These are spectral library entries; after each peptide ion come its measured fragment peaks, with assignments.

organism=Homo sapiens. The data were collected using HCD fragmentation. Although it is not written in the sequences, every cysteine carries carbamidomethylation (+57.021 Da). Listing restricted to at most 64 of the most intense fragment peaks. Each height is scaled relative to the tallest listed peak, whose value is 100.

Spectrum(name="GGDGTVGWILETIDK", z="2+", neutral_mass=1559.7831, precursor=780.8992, mass=np.array([129.102,141.066,147.113,153.066,159.077,159.092,173.056,173.129,175.119,181.061,227.176,230.078,240.135,243.134,244.093,244.108,244.128,256.094,262.140,274.104,284.125,286.104,287.099,295.104,300.171,313.115,325.114,326.171,329.146,330.166,341.146,342.141,343.177,352.126,356.219,357.193,370.136,375.224,388.147,423.200,424.183,439.255,441.210,451.194,457.266,459.218,469.205,470.277,476.272,526.225,553.314,572.293,587.307,599.319,605.315,682.355,700.366,718.399,795.444,831.484,1017.562,1074.584,1173.654,1204.644]), i=np.array([9,9,16,7,11,19,10,8,8,9,11,36,14,8,14,33,7,14,59,10,10,14,14,13,12,14,9,18,9,9,14,11,15,28,8,39,68,22,26,12,25,16,29,13,13,9,35,19,66,10,9,7,14,10,35,15,11,60,8,48,33,100,28,8]), annotation=["y1-H2O","GT-H2O internal","y1","","GT internal","Imm-W","GD internal","","","","IL internal","b3","","LE internal","","GW internal","y2-H2O","DGT-H2O internal","y2","DGT internal","","","b4","","WI internal","","","","","TID internal","","","VGW internal","","ILE internal","GWI internal","b5-H2O","y3","b5","","","","","","ILET internal","","b6-H2O","GWIL internal","y4","b7-H2O","","","y5-H2O","","y5","","","y6","","y7","y8","y9","y10",""])
Reliability: 99%

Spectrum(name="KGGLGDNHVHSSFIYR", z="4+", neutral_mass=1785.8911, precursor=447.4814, mass=np.array([110.072,120.081,129.103,136.076,143.119,149.024,149.045,151.042,157.061,158.093,167.056,175.120,206.093,207.114,209.141,225.044,233.166,237.135,252.110,321.157,324.168,326.986,334.678,338.183,341.020,342.019,343.017,344.998,359.030,360.030,361.027,381.682,390.193,424.159,428.855,431.089,451.268,494.259,495.235,499.746,508.259,511.252,523.231,528.280,531.289,598.337,625.297,668.350,675.383,685.369,694.370,707.344,707.835,716.339,716.847,736.382,762.363,772.403,779.384,861.433,878.451,891.442,909.460,1008.532]), i=np.array([34,28,17,9,7,6,11,4,4,6,5,27,6,4,5,4,4,8,6,13,4,8,10,43,7,8,33,4,20,22,100,4,4,4,5,10,38,4,4,5,5,6,4,6,4,37,4,5,4,17,6,5,5,5,7,5,5,13,4,6,10,5,13,4]), annotation=["Imm-H","Imm-F","","Imm-Y","","","","","","y1-NH3","","y1","","","HV-CO internal","","","HV internal","NH internal","y2-NH3","VHS internal","","y5-NH3²⁺","y2","","","","","","","","b8-NH3²⁺","b8²⁺","GDNH internal","","","y3","","","b10-NH3²⁺","b10²⁺","b6-NH3","","b6","","y4","b7-NH3","","","y5","","y12-H2O²⁺","y12-NH3²⁺","y12²⁺","y12²⁺ 13C","","b8-NH3","y6","b8","b9-NH3","b9","y7-H2O","y7","y8"])
Reliability: 99%

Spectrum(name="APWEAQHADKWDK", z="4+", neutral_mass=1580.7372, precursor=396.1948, mass=np.array([101.071,102.055,110.072,120.081,125.070,129.066,129.102,130.065,130.086,132.081,134.044,136.076,137.103,137.116,141.102,143.118,147.113,152.070,155.128,159.091,159.111,169.097,170.060,173.128,175.119,185.128,189.087,197.128,201.124,215.139,216.101,229.117,233.164,235.107,243.133,256.143,262.140,284.138,374.176,374.426,378.431,378.682,381.692,403.860,417.245,448.219,450.223,460.542,461.541,466.214,470.726,472.218,504.241,531.302,532.271,549.768,551.319,603.323,605.285,614.290,645.359,678.307,707.337,762.387]), i=np.array([12,20,54,59,12,17,58,17,25,15,12,55,10,37,44,10,35,5,15,43,12,17,31,14,20,14,8,31,13,14,12,8,28,10,5,18,13,13,21,14,100,73,9,17,10,16,20,5,8,45,11,6,27,22,23,16,10,12,16,22,9,5,13,12]), annotation=["Imm-Q","Imm-E","Imm-H","","","","y1-H2O","","y1-NH3","","","","","","a2","","y1","","","Imm-W","","b2","","","","","","","","","y3-NH3²⁺","","","","","","y2","","","","y12⁴⁺","y12⁴⁺ 13C","y6²⁺","","","y3","y7²⁺","","","b4-H2O","","","y12³⁺","","","y9²⁺","","","y10-H2O²⁺","y10²⁺","","","y11²⁺",""])
Reliability: 99%

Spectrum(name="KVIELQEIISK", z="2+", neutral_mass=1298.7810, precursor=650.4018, mass=np.array([101.072,101.108,102.056,110.072,120.081,129.103,130.087,136.076,143.118,147.113,159.079,171.113,173.129,183.150,185.166,186.124,187.145,197.130,197.165,199.109,201.124,210.161,211.144,213.124,213.161,215.140,216.134,226.120,228.171,234.145,243.134,258.110,279.135,309.183,310.179,313.262,323.247,341.255,342.206,347.230,371.195,460.316,470.302,482.223,484.278,500.243,583.388,589.359,613.320,641.893,712.397,717.414,726.412,760.081,760.424,830.497,839.497,840.482,941.546,953.567,959.542,1066.650,1072.627,1171.696]), i=np.array([5,6,6,11,11,100,5,8,2,12,2,2,3,9,2,2,2,2,7,2,4,4,5,2,2,3,4,2,8,23,4,2,2,3,2,2,2,6,2,7,4,5,2,2,4,2,2,4,5,6,2,7,6,2,3,10,2,6,2,8,12,6,31,9]), annotation=["Imm-Q","a1","Imm-E","","","y1-H2O","y1-NH3","","","y1","","","IS-CO internal","","VI-CO internal","","","","","","IS internal","b2-H2O","b2-NH3","","VI internal","IE-CO internal","y2-H2O","","b2","y2","IE internal","QE internal","","","","a3","b3-H2O","b3","VIE internal","y3","ELQ internal","y4","b4","","IELQ internal","","b5","y5","","precursor-NH3²⁺","","y6","","","","y7","","b7","","b8","y8","b9","y9","y10"])
Reliability: 99%

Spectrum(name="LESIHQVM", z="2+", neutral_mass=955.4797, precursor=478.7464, mass=np.array([110.071,113.071,129.102,130.086,133.031,147.112,150.058,155.092,161.074,187.144,197.128,215.138,243.133,248.113,249.097,249.125,251.149,266.124,272.170,299.170,312.151,320.171,330.162,338.181,340.690,345.681,347.180,354.687,355.211,359.174,365.193,377.185,379.208,381.711,390.223,438.246,449.211,466.239,467.235,484.248,514.243,524.308,537.313,547.299,552.312,565.308,577.271,580.308,595.282,597.343,627.327,676.338,690.351,691.344,694.351,697.327,708.366,714.358,769.387,789.423,807.433,825.386,826.378,843.398]), i=np.array([16,13,5,4,9,5,28,4,7,3,7,100,43,3,4,4,4,30,3,3,4,14,5,31,3,3,4,11,8,7,10,4,4,4,14,3,6,56,16,3,29,5,10,3,5,40,11,11,19,4,3,9,5,3,15,8,18,39,13,3,7,9,6,17]), annotation=["Imm-H","","","","","","y1","","","","","a2","b2","","","y2","IH internal","HQ internal","","","b3-H2O","SIH-H2O internal","b3","SIH internal","","b6-H2O²⁺","","b6²⁺","","y3-H2O","HQV internal","y3","IHQ internal","","","","","SIHQ internal","","","y4","","","","a5","","","b5","","","y5","","b6-H2O","b6-NH3","","y6-NH3","b6","y6","","b7-H2O","b7","y7-H2O","y7-NH3","y7"])
Reliability: 99%